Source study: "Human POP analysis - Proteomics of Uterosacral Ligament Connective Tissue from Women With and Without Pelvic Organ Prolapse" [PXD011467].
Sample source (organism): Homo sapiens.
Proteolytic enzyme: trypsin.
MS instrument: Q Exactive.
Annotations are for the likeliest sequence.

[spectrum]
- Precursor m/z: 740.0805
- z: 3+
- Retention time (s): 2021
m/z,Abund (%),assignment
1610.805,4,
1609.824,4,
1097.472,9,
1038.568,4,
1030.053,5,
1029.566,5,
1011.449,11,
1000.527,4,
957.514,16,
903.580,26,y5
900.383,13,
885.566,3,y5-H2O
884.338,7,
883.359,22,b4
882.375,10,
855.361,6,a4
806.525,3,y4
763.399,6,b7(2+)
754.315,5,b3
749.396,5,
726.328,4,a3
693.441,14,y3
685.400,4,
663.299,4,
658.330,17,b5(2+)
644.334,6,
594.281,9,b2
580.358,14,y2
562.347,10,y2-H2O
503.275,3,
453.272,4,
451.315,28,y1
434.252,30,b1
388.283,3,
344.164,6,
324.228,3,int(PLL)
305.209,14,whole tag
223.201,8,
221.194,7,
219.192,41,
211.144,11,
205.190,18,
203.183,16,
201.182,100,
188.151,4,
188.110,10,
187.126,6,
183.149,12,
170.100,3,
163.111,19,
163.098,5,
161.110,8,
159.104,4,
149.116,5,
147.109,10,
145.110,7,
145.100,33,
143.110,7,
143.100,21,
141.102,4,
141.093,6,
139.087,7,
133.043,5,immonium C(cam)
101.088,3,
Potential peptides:
#1 [+304.2054]-EC[+57.0215]C[+57.0215]EK[+304.2054]PLLEK[+304.2054]	near certain
Modified residues: an iTRAQ 8-plex tag on the N-terminus, carbamidomethylation on C2, carbamidomethylation on C3, an iTRAQ 8-plex tag on K5 and an iTRAQ 8-plex tag on K10
Calculated monoisotopic mass: 2217.2265 Da
Share of listed intensity explained: 31%
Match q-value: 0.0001
Protein's organism: Homo sapiens
Neutral mass: 2217.220 Da